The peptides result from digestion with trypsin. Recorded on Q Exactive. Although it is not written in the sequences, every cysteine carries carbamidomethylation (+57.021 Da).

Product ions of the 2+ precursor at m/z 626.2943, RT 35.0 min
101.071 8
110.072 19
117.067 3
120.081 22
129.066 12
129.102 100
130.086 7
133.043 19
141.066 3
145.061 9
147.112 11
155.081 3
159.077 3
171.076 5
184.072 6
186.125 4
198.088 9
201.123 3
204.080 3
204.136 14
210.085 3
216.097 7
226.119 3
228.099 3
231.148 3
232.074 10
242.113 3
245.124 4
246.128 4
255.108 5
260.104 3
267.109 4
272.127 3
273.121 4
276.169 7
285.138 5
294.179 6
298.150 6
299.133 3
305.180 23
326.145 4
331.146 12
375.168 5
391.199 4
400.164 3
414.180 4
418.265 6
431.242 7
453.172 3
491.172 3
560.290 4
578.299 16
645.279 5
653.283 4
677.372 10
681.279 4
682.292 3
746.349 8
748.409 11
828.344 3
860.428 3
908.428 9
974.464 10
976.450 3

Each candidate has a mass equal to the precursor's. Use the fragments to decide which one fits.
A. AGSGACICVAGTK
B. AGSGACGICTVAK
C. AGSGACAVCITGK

Option C. The b and y ion matches total 7 for A, 8 for B and 11 for C.

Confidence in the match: 99%
Explained peaks: 129.102 (y1-H2O), 305.180 (y3), 133.043 (imm. C(cam)), 578.299 (y5), 204.136 (y2), 331.146 (internal-CAV), 129.066 (b2), 748.409 (y7), 147.112 (y1), 677.372 (y6), 908.428 (y8), 198.088 (b3-H2O), 101.071 (a2), 216.097 (b3), 130.086 (y1-NH3), 418.265 (y4), 255.108 (b4-H2O), 375.168 (internal-CIT), 273.121 (b4), 326.145 (b5-H2O), 560.290 (y5-H2O), 186.125 (y2-H2O), 245.124 (a4), 491.172 (internal-CAVC)